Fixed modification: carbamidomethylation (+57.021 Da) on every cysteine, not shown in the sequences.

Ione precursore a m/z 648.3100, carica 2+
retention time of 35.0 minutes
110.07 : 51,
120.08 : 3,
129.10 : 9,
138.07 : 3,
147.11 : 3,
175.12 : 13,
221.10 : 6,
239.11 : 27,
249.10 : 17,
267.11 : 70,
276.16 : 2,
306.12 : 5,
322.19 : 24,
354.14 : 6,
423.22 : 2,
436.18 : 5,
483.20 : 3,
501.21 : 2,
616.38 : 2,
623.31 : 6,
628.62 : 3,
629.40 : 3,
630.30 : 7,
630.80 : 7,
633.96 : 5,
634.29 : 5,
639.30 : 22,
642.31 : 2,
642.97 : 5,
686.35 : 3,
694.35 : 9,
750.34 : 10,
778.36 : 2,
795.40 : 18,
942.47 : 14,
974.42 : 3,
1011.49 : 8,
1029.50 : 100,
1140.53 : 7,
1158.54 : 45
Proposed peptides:
1) HESFTATAEFR (probable)
PTMs: none
Explained intensity: 83%
Bond coverage: 8 of 10
Taxon: Homo sapiens
Precursor neutral mass: 1294.605 Da
Peak annotations:
- 110.07: imm(H)
- 120.08: imm(F)
- 175.12: y1
- 239.11: a2
- 249.10: b2-H2O
- 267.11: b2
- 322.19: y2
- 354.14: b3
- 483.20: b4-H2O
- 501.21: b4
- 623.31: y5
- 639.30: precursor-H2O²⁺
- 694.35: y6
- 795.40: y7
- 942.47: y8
- 974.42: b9
- 1011.49: y9-H2O
- 1029.50: y9
- 1140.53: y10-H2O
- 1158.54: y10

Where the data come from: The biological material was derived from Homo sapiens. Precursors were fragmented using HCD.